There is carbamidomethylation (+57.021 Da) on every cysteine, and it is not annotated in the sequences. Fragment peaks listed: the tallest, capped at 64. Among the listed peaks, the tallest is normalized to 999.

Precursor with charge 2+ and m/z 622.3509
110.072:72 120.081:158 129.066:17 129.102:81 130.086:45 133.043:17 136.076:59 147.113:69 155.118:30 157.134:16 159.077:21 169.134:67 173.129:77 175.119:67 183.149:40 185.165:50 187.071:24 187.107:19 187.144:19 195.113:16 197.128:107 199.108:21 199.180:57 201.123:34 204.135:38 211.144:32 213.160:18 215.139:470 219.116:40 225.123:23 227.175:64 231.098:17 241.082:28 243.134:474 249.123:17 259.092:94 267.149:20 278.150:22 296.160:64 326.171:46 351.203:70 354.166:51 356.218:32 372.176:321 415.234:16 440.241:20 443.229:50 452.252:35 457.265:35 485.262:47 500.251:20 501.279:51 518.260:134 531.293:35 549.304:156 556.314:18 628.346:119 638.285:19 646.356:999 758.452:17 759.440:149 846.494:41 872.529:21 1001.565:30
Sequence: LEEILPPTFGK
Confidence in the match: very high, 99%
Could also be: none in contention
Chemical formula: C59H94N12O17 | Calculated mass: 1242.6860 Da | Precursor mass error: +1.0 ppm | Intensity explained: 78% | Backbone bonds with an ion: 9 of 10 | Observed mass: 1242.687 Da
Matched peaks: 120.08 -> immonium F | 129.10 -> y1-H2O | 130.09 -> y1-NH3 | 147.11 -> y1 | 183.15 -> internal LP-CO | 187.11 -> y2-NH3 | 195.11 -> internal PP | 199.11 -> internal PT | 199.18 -> internal IL-CO | 204.14 -> y2 | 211.14 -> internal LP | 215.14 -> a2 | 225.12 -> b2-H2O | 227.18 -> internal IL | 231.10 -> internal EE-CO | 241.08 -> internal EE-H2O | 243.13 -> b2 | 249.12 -> internal TF | 259.09 -> internal EE | 278.15 -> internal PPT-H2O | 296.16 -> internal PPT | 351.20 -> y3 | 354.17 -> b3-H2O | 356.22 -> internal EIL | 372.18 -> b3 | 443.23 -> internal PPTF | 452.25 -> y4 | 457.27 -> a4 | 485.26 -> b4 | 500.25 -> internal PPTFG | 531.29 -> y5-H2O | 549.30 -> y5 | 628.35 -> y6-H2O | 646.36 -> y6 | 759.44 -> y7 | 872.53 -> y8 | 1001.57 -> y9

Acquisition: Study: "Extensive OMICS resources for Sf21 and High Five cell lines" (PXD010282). The study's record names Spodoptera frugiperda and Trichoplusia ni. The protease used was trypsin. Multiply charged fragments may be listed at their singly charged m/z, since the data were charge-deconvoluted.